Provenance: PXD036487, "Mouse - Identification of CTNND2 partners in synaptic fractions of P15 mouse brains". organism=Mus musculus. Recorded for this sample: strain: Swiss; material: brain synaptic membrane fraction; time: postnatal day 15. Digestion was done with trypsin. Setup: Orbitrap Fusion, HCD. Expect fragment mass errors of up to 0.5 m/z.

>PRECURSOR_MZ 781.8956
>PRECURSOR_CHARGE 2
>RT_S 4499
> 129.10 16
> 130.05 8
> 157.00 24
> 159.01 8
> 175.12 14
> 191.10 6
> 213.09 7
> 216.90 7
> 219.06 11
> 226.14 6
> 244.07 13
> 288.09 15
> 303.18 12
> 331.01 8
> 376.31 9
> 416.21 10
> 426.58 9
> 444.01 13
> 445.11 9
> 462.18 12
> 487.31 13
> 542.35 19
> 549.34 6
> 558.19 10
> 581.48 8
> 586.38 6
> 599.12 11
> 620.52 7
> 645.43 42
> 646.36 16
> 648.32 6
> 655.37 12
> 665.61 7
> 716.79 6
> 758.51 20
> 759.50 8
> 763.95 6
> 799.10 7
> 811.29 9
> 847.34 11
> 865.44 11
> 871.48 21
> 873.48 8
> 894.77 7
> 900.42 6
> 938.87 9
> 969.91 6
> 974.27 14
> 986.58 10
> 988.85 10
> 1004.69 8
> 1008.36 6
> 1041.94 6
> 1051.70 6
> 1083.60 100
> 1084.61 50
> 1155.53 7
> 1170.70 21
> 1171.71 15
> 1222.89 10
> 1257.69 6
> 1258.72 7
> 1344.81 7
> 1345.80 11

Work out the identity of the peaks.
175.12 y1, 303.18 y3, 416.21 y4, 487.31 y5, 645.43 y7, 758.51 y8, 871.48 y9, 986.58 y10, 1083.60 y11, 542.35 y11++, 1170.70 y12, 1257.69 y13, 1344.81 y14, 219.06 b2, 620.52 y13-H2O++, 288.09 b3-H2O, 462.18 b5-H2O, 900.42 b9-H2O, 191.10 a2, 549.34 a6, 646.36 y7 M+1, 759.50 y8 M+1, 1084.61 y11 M+1, 1171.71 y12 M+1

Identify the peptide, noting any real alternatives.
* MSSSSPDLLSAALGAR (confidence 0.99)

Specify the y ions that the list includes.
y1, y3, y4, y5, y7, y8, y9, y10, y11, y12, y13 and y14.